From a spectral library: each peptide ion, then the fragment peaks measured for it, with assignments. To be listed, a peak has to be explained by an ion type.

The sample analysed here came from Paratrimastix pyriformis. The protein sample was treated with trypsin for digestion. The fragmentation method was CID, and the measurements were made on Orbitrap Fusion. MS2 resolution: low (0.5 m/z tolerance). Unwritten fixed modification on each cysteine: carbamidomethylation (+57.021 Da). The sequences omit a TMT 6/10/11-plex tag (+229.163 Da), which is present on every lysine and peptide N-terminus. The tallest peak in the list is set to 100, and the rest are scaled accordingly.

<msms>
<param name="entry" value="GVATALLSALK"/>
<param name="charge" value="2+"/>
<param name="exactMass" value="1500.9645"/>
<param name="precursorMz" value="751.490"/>
<Mz>287.2 358.4 376.4 386.3 457.2 489.3 558.3 560.3 629.3 647.4 760.5 855.6 873.6 924.5 927.5 942.7 944.6 995.6 1013.7 1045.8 1116.9 1126.9</Mz>
<relInt>21.4 22.5 76.3 33.8 36.7 49.0 42.7 49.2 79.6 100.0 47.7 87.9 57.4 10.1 16.1 42.3 38.1 37.0 19.8 43.3 65.9 43.0</relInt>
<assignment>"b1" "a2 or y1-H2O" "y1" "b2" "b3" "y2" "b4" "y3" "b5" "y4" "y5" "b7" "y6" "b8-H2O" "y7-NH3" "b8" "y7" "b9-H2O" "b9" "y8" "y9" "b10"</assignment>
</msms>
ID confidence: confident, 99%